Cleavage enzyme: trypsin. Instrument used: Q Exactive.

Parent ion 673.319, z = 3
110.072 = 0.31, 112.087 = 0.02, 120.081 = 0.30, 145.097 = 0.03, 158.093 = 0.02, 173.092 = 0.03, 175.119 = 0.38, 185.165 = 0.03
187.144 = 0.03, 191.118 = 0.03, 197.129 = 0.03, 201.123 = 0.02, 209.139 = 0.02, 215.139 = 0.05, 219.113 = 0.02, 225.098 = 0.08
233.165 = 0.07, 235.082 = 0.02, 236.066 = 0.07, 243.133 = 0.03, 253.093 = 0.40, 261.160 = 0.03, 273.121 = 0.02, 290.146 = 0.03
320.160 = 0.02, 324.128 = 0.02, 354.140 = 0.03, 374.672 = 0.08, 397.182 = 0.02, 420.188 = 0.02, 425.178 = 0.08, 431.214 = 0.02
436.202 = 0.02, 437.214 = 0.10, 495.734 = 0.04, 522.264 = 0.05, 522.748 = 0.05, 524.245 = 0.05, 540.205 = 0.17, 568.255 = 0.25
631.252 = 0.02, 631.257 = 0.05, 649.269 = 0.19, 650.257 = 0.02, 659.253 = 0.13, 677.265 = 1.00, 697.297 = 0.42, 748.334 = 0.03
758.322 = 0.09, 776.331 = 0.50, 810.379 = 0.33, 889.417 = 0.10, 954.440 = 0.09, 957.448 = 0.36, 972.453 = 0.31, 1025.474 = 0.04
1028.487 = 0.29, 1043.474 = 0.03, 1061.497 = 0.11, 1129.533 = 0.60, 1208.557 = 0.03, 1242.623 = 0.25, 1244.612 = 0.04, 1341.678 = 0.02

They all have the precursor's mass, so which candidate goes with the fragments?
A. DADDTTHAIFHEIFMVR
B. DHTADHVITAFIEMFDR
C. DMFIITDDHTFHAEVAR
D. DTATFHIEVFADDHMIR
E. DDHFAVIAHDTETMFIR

Option B. b and y ions matched: 1 for A, 21 for B, 1 for C, 1 for D and 1 for E.

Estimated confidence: confident
Peak annotations: 175.119 [y1]; 290.146 [y2]; 437.214 [y3]; 219.113 [y3²⁺]; 568.255 [y4]; 697.297 [y5]; 810.379 [y6]; 957.448 [y7]; 1028.487 [y8]; 1129.533 [y9]; 1242.623 [y10]; 1341.678 [y11]; 253.093 [b2]; 354.140 [b3]; 425.178 [b4]; 540.205 [b5]; 677.265 [b6]; 776.331 [b7]; 889.417 [b8]; 495.734 [b9²⁺]; 1061.497 [b10]; 158.093 [y1-NH3]; 273.121 [y2-NH3]; 420.188 [y3-NH3]; 397.182 [y6-NH3²⁺]; 235.082 [b2-H2O]; 659.253 [b6-H2O]; 758.322 [b7-H2O]; 436.202 [b8-H2O²⁺]; 972.453 [b9-H2O]; 225.098 [a2]; 649.269 [a6]; 748.334 [a7]; 145.097 [internal TA-CO]; 173.092 [internal TA]; 187.144 [internal IT-CO]; 197.129 [internal IT-H2O]; 215.139 [internal IT]; 233.165 [internal FI-CO]; 243.133 [internal IE]; 261.160 [internal FI]; 320.160 [internal TAF]; 324.128 [internal ADH]; 110.072 [immonium H]; 112.087 [immonium R-NH3]; 120.081 [immonium F]